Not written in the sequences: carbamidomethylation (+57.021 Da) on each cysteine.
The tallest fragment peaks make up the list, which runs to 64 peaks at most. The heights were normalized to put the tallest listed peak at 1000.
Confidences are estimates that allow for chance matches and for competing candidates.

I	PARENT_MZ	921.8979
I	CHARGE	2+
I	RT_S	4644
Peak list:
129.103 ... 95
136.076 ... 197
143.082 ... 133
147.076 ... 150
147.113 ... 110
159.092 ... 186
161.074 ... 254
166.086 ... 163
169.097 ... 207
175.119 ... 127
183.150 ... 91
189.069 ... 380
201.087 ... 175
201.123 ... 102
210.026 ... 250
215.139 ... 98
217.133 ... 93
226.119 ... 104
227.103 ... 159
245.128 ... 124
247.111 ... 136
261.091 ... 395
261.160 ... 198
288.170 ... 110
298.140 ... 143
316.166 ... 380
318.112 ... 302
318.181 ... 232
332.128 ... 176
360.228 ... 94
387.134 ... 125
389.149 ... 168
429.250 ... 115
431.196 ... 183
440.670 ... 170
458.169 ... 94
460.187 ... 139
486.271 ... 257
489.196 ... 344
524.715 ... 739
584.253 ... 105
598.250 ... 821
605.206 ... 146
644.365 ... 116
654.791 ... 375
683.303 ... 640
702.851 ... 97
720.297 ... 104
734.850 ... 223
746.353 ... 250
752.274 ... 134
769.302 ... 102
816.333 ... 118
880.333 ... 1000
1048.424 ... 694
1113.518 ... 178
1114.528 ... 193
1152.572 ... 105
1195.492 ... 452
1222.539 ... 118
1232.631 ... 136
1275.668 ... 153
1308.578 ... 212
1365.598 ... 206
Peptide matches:
  CPEAM(+15.99)FQPAFLGMEAAG 98%
Modified residues: oxidation on M5
Intensity explained: 38%
Backbone bonds with an ion: 10 of 16
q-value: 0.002
Measured neutral mass: 1841.781 Da
Fragment matches: y2 = 147.076 | int(PEA) = 298.140 | int(PAF) = 316.166 | int(GME) = 318.112 | int(FLG) = 318.181 | int(MEA) = 332.128 | b3 = 387.134 | int(GMEA) = 389.149 | int(PAFL) = 429.250 | int(LGME) = 431.196 | b4 = 458.169 | y5-H2O = 460.187 | int(PAFLG) = 486.271 | b5 = 605.206 | b6 = 752.274 | b7-CH4SO = 816.333 | b7 = 880.333 | b9 = 1048.424 | b10 = 1195.492 | b11 = 1308.578 | b12 = 1365.598

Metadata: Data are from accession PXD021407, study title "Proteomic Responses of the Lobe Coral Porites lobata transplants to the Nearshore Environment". Sample source (organism): Porites lobata. Sample details: material: coral fragment; extract: host S9 post-mitochondrial protein fraction, tryptic digest. The digesting enzyme was trypsin. Fragment spectra were generated by HCD and measured on Q Exactive.